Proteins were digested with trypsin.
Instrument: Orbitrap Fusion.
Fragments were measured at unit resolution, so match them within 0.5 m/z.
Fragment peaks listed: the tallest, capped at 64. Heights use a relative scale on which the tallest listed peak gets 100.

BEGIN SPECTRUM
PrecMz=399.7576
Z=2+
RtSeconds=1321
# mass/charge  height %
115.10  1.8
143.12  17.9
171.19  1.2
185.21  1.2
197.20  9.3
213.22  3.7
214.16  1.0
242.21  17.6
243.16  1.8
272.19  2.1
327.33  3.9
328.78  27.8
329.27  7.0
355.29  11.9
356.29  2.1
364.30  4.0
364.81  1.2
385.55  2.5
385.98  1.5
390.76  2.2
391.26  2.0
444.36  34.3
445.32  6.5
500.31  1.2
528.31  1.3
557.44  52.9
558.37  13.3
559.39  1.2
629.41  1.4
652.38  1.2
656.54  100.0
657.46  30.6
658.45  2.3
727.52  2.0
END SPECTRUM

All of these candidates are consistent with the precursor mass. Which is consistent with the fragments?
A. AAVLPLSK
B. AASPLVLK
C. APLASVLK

A.

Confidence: almost certain
Marked peaks: 115.10: a2, 143.12: b2, 242.21: b3, 327.33: a4, 328.78: y6++, 329.27: y3-H2O, 355.29: b4, 356.29: b4 iso1, 364.30: y7++, 390.76: p-H2O++, 444.36: y4, 445.32: y4 iso1, 557.44: y5, 558.37: y5 iso1, 656.54: y6, 657.46: y6 iso1, 727.52: y7